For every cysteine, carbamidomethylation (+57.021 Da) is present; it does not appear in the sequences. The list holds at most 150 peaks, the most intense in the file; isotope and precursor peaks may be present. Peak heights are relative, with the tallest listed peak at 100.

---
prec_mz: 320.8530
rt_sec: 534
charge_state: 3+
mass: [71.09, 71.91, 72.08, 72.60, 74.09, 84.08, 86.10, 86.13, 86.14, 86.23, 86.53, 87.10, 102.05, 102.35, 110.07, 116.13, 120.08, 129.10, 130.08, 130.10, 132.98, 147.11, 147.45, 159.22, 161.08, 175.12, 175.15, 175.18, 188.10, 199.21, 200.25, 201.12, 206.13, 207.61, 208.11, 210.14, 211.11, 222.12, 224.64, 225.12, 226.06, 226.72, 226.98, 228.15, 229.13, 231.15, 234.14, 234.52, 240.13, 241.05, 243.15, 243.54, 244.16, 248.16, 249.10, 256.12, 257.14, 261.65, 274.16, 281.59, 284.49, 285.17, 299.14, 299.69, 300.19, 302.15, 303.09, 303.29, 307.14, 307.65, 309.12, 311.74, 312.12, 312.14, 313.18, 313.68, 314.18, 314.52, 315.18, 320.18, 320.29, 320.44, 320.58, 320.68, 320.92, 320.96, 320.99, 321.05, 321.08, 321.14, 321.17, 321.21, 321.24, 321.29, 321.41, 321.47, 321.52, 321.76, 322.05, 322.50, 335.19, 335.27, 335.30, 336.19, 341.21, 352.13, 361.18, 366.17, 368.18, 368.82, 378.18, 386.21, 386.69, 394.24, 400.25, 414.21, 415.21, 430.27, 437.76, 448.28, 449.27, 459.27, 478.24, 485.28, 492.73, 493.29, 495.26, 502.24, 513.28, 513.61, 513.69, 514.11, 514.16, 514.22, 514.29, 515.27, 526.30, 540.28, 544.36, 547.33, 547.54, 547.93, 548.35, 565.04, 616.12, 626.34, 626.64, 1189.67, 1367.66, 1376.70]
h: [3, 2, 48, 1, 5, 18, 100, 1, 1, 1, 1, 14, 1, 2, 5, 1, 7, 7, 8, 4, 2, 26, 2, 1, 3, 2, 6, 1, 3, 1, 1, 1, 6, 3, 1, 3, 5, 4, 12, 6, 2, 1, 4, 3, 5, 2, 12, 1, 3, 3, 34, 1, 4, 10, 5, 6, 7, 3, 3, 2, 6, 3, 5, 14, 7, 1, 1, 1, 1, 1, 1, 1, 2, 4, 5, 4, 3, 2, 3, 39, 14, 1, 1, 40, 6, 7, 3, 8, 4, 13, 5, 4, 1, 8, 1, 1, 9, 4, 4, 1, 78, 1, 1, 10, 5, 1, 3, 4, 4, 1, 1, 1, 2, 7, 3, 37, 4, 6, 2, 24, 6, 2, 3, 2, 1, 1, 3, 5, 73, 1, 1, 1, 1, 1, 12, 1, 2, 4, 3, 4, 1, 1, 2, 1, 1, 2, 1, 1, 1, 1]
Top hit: ARGEVISTK
ID confidence: near certain
Formula: C40H73N13O14; Calculated mass: 959.5400 Da; Intensity explained: 48%; Neutral mass: 959.537 Da; Residues whose order the peaks leave open: A1-R2
Ion assignments: 72.08 (immonium V), 86.10 (immonium L/I), 129.10 (y1-H2O), 130.08 (y1-NH3), 147.11 (y1), 201.12 (int(IS)), 207.61 (b4^2), 210.14 (b2-H2O), 224.64 (y4^2), 228.15 (b2), 248.16 (y2), 257.14 (b5^2), 285.17 (b3), 300.19 (int(VIS)), 313.68 (b6^2), 314.18 (b6^2 13C), 335.19 (y3), 336.19 (y3 13C), 414.21 (b4), 415.21 (b4 13C), 448.28 (y4), 485.28 (a5), 495.26 (b5-H2O), 513.28 (b5)

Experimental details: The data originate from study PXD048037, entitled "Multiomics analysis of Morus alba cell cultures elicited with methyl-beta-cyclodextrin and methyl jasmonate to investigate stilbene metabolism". Species of origin: Morus alba. The sample was digested using trypsin. Which instrument and fragmentation? 6550 iFunnel Q-TOF LC/MS and CID.